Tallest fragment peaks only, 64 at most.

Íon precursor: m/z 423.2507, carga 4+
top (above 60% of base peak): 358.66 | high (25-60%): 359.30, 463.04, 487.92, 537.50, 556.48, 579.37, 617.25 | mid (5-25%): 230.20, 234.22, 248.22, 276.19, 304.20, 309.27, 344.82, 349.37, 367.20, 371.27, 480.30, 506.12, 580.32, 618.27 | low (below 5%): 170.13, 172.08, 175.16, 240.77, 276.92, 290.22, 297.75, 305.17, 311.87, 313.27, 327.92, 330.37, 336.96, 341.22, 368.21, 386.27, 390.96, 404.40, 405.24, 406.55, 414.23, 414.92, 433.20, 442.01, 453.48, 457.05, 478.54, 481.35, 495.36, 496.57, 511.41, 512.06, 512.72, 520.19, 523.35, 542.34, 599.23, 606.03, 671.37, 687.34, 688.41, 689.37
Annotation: 175.16 y1 +R; 304.20 y2 +E; 520.19 y4 +SE; 617.25 y5 +P; 309.27 y5++; 487.92 y6++ +K(tmt); 556.48 y7++ +H; 371.27 y7+++; 606.03 y8++ +V; 367.20 b1 +(tmt)-H; 480.30 b2 +L; 579.37 b3 +V; 290.22 b3++; 537.50 b5++ +HK(tmt); 463.04 b8+++ +PSE; 506.12 b9+++ +E; 358.66 b4++ or b5+++; 368.21 b1 iso1; 481.35 b2 iso1; 580.32 b3 iso1; 618.27 y5 iso1
ID: (tmt)-HLVHK(tmt)PSEER, 0.99
Elemental formula: C69[13C]8H126N20[15N]2O20
Mass error: +0.5 ppm
Intensity explained: 71%
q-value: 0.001
Species: Homo sapiens
Precursor neutral mass: 1688.974 Da
Order not fixed by the main ion series: S7-E8

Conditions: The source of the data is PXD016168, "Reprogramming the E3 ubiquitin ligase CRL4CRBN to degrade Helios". The analysed material came from Homo sapiens. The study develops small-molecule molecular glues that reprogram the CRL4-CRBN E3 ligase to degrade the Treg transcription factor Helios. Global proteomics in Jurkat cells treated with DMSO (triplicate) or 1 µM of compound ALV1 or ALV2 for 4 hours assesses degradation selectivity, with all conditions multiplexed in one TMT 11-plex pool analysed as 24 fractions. The protease used was trypsin. The measurements used Orbitrap Fusion Lumos as the mass spectrometer and CID for fragmentation. Fragments were measured at unit resolution, so match them within 0.5 m/z.